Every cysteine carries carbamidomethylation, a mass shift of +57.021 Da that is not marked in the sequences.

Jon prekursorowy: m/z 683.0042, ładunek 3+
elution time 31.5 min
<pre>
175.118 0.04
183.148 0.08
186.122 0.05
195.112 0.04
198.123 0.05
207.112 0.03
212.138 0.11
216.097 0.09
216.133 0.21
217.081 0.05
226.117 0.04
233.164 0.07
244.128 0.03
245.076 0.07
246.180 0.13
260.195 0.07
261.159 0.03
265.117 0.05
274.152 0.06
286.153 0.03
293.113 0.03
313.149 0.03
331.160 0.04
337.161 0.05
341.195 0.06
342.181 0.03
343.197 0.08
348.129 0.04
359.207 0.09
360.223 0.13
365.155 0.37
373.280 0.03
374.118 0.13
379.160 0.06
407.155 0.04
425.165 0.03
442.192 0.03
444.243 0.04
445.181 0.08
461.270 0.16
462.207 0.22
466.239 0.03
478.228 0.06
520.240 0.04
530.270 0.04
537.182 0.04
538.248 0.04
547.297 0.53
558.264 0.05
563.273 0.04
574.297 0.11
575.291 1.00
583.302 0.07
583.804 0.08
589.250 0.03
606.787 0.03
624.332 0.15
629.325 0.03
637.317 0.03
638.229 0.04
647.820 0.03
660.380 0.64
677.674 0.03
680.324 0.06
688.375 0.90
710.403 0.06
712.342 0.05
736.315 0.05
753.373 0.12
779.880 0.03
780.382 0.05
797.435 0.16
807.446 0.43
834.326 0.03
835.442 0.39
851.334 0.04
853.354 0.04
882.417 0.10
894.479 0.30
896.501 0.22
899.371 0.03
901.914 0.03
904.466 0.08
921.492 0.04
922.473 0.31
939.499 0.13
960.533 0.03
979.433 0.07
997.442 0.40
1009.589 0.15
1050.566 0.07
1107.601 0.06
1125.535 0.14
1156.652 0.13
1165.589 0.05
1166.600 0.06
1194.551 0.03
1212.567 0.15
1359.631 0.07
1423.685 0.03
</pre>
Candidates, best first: {"RGEPIIFSKDEEYTNVK with a sodium ion in place of a proton (+21.982 Da); the site is not settled": "probable"}
Species: Flavobacterium johnsoniae; Measured neutral mass: 2045.991 Da
Assignments:
198.123  int SK-H2O
216.097  int TN
216.133  int SK
217.081  int DE-CO
233.164  int IF-CO
244.128  int KD
245.076  int DE
246.180  y2
261.159  int IF
265.117  int YT
293.113  int EY
313.149  int SKD-H2O
331.160  int SKD
337.161  a3
343.197  y3-NH3
348.129  b3-NH3
360.223  y3
365.155  b3
374.118  int DEE
379.160  int YTN
444.243  y4-NH3
445.181  b4-NH3
461.270  y4
462.207  b4
478.228  int FSKD
537.182  int DEEY
547.297  a5
558.264  b5-NH3
563.273  y9++
574.297  b10-H2O++
575.291  b5
583.302  b10++
583.804  b10++ iso1
606.787  y10++
624.332  y5
647.820  b11++
660.380  a6
680.324  y11++
688.375  b6
712.342  b12++
753.373  y6
807.446  a7
835.442  b7
882.417  y7
894.479  a8
904.466  b8-H2O
922.473  b8
979.433  y8-H2O
997.442  y8
1050.566  b9
1125.535  y9
1165.589  b10
1166.600  b10 iso1
1194.551  y10-H2O
1212.567  y10
1359.631  y11
1423.685  b12

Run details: Sample origin: Flavobacterium johnsoniae UW101. Experimental condition: strain: UW101; material: soluble fraction; extract: SDS-PAGE gel bands, trypsin digest. Proteins were subjected to digestion with trypsin. Measured on Orbitrap Fusion Lumos.